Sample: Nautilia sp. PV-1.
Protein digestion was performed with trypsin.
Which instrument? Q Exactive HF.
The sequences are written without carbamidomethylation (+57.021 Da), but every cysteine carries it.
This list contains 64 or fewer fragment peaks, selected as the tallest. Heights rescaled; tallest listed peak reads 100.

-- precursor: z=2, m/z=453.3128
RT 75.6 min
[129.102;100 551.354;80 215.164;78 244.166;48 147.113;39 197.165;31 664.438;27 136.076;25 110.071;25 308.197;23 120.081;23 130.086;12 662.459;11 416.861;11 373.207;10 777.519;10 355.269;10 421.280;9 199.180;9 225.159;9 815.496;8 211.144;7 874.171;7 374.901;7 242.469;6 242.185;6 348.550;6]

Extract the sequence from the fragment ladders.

With a charge of 2+, the precursor at m/z 453.3128 amounts to 904.611 Da as a neutral molecule.

Series: y; read from: C-terminus; start: water plus a proton (19.018):
y1 147.113: +128.095 = K
y2 244.166: +97.053 = P
y? 551.354: +307.188 = a stretch of undetermined residues
y? 664.438: +113.084 = L/I
y? 777.519: +113.081 = L/I
The last y ion falls 128.10 short of MH+, which corresponds to K

b ladder (N-terminus first), start = proton (1.007):
b2 242.185: +241.178 = a gap, perhaps K + L/I
b3 355.269: +113.084 = L/I
b? 662.459: +307.190 = a stretch of undetermined residues
Delta mass, final b ion to full peptide (MH+ minus water): 225.15 = a gap, perhaps K + P

That gives KLL<307.190>PK; these steps do not settle the rest. I and L are not distinguished.

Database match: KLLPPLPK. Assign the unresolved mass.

Gap 307.190 -> PPL (307.190)
Its calculated mass is 904.611 Da, and the precursor gives 904.611.

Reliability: 99%
Fragment matches:
ion	m/z
y(1)	147.11
y(2)	244.17
y(5)	551.35
y(6)	664.44
y(7)	777.52
b(2)	242.19
b(3)	355.27
b(6)	662.46
y(1)-H2O	129.10
y(1)-NH3	130.09
b(2)-NH3	225.16
LPP internal	308.20
LLPP internal	421.28